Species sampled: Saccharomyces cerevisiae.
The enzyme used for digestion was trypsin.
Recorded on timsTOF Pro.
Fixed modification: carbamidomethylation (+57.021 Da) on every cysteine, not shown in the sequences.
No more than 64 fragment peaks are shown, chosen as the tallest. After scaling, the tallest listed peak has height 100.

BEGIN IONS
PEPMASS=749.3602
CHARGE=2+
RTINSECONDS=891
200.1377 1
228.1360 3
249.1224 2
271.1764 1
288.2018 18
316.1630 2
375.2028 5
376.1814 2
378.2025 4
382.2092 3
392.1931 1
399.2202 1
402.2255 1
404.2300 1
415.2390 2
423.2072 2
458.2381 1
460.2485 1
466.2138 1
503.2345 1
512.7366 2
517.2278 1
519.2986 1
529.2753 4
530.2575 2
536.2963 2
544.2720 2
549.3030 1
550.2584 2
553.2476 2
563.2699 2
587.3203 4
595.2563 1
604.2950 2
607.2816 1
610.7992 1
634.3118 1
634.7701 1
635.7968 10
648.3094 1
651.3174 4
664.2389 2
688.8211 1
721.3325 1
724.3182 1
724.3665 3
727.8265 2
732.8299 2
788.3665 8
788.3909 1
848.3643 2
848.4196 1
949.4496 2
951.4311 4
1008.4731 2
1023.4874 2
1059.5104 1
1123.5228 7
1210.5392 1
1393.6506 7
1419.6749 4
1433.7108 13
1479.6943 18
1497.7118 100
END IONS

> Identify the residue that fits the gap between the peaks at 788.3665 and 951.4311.
Between the peaks lies a gap of 163.0646, matching tyrosine (Y), for which the residue mass is 163.0633.

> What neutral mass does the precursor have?
Neutral mass: 1496.706 Da; formula: (m/z − 1.00728) × 2.

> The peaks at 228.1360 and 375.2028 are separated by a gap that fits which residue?
The separation is 147.0668, consistent with phenylalanine (F) at residue mass 147.0684.

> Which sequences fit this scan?
#1 NLFTAYHTM(ox)DIR | 0.99

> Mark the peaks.
1497.7118 parent
288.2018 y2
635.7968 y10^2+
788.3665 y6
1123.5228 y9
375.2028 b3
651.3174 y5
529.2753 b5-18
951.4311 y7
228.1360 b2
550.2584 y4
530.2575 b5-17
553.2476 y9-18^2+
200.1377 a2
466.2138 b8-17^2+
1210.5392 b10
458.2381 b4-18
503.2345 y8-17^2+
271.1764 y2-17